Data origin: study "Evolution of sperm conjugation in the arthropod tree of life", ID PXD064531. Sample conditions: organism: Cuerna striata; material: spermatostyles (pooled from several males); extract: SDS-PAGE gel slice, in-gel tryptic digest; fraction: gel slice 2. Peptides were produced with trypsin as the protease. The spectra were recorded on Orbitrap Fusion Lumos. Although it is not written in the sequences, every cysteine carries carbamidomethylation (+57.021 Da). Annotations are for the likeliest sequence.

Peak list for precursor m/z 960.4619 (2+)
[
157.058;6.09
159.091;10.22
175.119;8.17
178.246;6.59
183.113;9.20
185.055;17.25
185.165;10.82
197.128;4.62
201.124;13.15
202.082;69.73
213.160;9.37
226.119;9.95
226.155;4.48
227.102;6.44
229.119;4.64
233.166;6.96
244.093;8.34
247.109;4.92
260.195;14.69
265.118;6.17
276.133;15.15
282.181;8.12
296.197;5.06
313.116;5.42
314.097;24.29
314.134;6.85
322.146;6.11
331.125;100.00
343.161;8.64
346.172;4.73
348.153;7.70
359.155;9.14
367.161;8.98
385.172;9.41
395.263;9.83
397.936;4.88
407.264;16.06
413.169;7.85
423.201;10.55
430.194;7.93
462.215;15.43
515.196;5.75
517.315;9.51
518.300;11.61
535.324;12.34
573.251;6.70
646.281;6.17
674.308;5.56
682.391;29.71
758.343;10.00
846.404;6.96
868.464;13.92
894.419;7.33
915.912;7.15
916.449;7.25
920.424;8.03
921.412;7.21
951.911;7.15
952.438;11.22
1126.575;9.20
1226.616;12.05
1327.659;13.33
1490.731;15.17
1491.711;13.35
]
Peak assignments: 260.195 y2 +LK, 407.264 y3 +F, 535.324 y4 +Q, 682.391 y5 +F, 868.464 y6 +W, 1226.616 y9 +TEQ, 1327.659 y10 +T, 1490.731 y11 +Y, 202.082 b2 +SN, 331.125 b3 +E, 430.194 b4 +V, 517.315 y4-H2O, 518.300 y4-NH3, 185.055 b2-NH3, 313.116 b3-H2O, 314.097 b3-NH3, 413.169 b4-NH3, 201.124 internal EV-CO, 229.119 internal EV, 244.093 internal NE, 247.109 internal YT-H2O, 265.118 internal YT, 276.133 internal FQ, 343.161 internal NEV, 359.155 internal TEQ, 423.201 internal FQF, 462.215 internal QWF, 159.091 immonium W
Putative peptide: SNEVYTTEQWFQFLK
Assignment confidence: high, 99%
Modified residues: none | Elemental formula: C90H126N20O27 | Calculated monoisotopic mass: 1918.9101 Da | Intensity explained: 64% | Precursor neutral mass: 1918.909 Da